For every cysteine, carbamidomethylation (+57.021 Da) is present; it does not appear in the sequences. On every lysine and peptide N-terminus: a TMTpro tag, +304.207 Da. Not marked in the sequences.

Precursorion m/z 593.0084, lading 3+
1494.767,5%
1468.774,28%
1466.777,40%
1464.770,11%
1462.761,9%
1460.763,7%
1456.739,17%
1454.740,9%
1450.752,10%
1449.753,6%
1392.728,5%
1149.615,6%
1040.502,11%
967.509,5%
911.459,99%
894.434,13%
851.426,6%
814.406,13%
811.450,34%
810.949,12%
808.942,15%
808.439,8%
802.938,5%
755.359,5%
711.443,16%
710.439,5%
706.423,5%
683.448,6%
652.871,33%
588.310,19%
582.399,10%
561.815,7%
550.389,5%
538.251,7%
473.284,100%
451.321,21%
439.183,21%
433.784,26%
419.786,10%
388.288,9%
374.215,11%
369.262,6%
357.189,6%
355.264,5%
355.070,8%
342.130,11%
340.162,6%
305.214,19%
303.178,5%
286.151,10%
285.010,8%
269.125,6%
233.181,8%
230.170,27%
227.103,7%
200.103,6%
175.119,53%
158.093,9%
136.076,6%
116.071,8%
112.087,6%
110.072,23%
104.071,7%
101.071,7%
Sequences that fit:
- KEPPEDVAQR - 0.99
Mods: only the fixed ones
Elemental formula: C65[13C]14H131N17[15N]4O24
Error: +0.4 ppm
Intensity explained: 53%
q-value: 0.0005
Precursor neutral mass: 1776.003 Da
Residues whose order the peaks leave open: P4-E5
Peak assignments: 101.071 is imm(Q) | 112.087 is imm(R-NH3) | 158.093 is y1-NH3 | 175.119 is y1 | 200.103 is AQ internal | 227.103 is EP internal | 286.151 is y2-NH3 | 303.178 is y2 | 305.214 is tag ion | 342.130 is PED internal | 357.189 is y3-NH3 | 369.262 is b1(2+) | 374.215 is y3 | 433.784 is b2(2+) | 439.183 is PPED internal | 473.284 is y4 | 538.251 is PPEDV internal | 588.310 is y5 | 652.871 is b6(2+) | 814.406 is y7 | 894.434 is y8-NH3 | 911.459 is y8 | 1040.502 is y9

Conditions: The sample under study is from Homo sapiens. Recorded for this sample: strain: PC3; fraction: 8. Proteolysis was carried out with trypsin. Precursors were fragmented using HCD; instrument: Q Exactive.